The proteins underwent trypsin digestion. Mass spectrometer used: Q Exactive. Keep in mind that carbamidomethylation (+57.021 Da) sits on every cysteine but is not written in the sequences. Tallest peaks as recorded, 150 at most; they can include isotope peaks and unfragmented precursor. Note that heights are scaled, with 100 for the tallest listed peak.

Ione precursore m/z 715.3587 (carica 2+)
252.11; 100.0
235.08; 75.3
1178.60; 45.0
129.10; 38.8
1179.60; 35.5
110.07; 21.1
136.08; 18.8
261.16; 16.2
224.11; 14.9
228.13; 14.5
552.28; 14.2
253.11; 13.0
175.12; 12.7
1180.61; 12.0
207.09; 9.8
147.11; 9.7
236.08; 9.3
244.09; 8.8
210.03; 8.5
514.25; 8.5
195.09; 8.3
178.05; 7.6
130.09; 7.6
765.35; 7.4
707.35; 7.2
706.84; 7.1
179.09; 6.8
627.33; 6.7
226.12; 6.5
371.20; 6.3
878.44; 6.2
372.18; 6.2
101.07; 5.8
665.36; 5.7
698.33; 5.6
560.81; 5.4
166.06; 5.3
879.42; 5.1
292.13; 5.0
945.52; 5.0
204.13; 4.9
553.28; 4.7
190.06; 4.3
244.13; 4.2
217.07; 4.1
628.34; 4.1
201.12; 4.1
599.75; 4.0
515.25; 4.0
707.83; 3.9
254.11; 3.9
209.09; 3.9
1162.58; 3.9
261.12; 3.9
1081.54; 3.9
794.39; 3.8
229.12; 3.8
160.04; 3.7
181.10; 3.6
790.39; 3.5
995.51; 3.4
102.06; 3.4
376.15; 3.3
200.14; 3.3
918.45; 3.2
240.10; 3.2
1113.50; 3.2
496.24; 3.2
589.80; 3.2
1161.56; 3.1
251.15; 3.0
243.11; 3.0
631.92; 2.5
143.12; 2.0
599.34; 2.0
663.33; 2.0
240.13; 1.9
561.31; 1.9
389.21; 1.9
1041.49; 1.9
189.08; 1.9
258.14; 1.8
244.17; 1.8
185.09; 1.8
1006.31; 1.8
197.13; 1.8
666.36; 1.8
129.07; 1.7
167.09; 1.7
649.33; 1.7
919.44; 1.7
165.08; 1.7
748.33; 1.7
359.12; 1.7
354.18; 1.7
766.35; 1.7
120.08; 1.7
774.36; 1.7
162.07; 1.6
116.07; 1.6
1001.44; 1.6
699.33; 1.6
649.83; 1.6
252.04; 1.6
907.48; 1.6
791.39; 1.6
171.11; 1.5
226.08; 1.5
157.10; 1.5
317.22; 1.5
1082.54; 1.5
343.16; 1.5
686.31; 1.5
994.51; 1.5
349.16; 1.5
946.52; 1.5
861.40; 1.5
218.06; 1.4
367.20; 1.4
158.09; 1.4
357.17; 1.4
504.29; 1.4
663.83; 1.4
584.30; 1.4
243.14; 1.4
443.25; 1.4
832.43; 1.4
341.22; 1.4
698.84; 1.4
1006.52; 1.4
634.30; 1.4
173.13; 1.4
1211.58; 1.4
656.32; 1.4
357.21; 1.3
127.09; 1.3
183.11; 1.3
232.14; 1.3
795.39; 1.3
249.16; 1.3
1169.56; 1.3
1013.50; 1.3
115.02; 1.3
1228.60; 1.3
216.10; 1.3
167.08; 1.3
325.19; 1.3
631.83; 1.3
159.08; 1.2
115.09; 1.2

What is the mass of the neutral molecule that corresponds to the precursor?
1428.703 Da, the result of (m/z minus 1.00728) times 2.

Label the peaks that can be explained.
147.11: y1 +K
261.16: y2 +N
389.21: y3 +Q
552.28: y4 +Y
665.36: y5 +I
794.39: y6 +E
907.48: y7 +L
994.51: y8 +S
1081.54: y9 +S
1178.60: y10 +P
589.80: y10(2+)
252.11: b2 +NH
349.16: b3 +P
765.35: b7
878.44: b8 +I
1041.49: b9 +Y
1169.56: b10 +Q
129.10: y1-H2O
130.09: y1-NH3
243.14: y2-H2O
244.13: y2-NH3
371.20: y3-H2O
372.18: y3-NH3
1161.56: y10-NH3
649.33: y11-H2O(2+)
235.08: b2-NH3
748.33: b7-NH3
861.40: b8-NH3
224.11: a2
1013.50: a9
706.84: prec-NH3(2+)
157.10: PS-CO internal
167.08: PS-H2O internal
173.13: SL-CO internal
183.11: SL-H2O internal
185.09: PS internal
201.12: SL internal
243.11: QN internal
292.13: YQ internal
443.25: SLEI internal
514.25: PSSLE internal
627.33: PSSLEI internal
101.07: Q immonium
102.06: E immonium
110.07: H immonium
136.08: Y immonium
236.08: b2-NH3 13C
253.11: b2 13C
254.11: b2 13C2
515.25: PSSLE internal 13C
553.28: y4 13C
628.34: PSSLEI internal 13C
649.83: y11-H2O(2+) 13C
666.36: y5 13C
766.35: b7 13C
795.39: y6 13C
1082.54: y9 13C
1162.58: y10-NH3 13C
1179.60: y10 13C
1180.61: y10 13C2

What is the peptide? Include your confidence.
NHPSSLEIYQNK
Match confidence: firm
Could also be: none

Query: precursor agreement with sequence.
Taking 715.3571 as the calculated m/z, the error equals +2.2 ppm.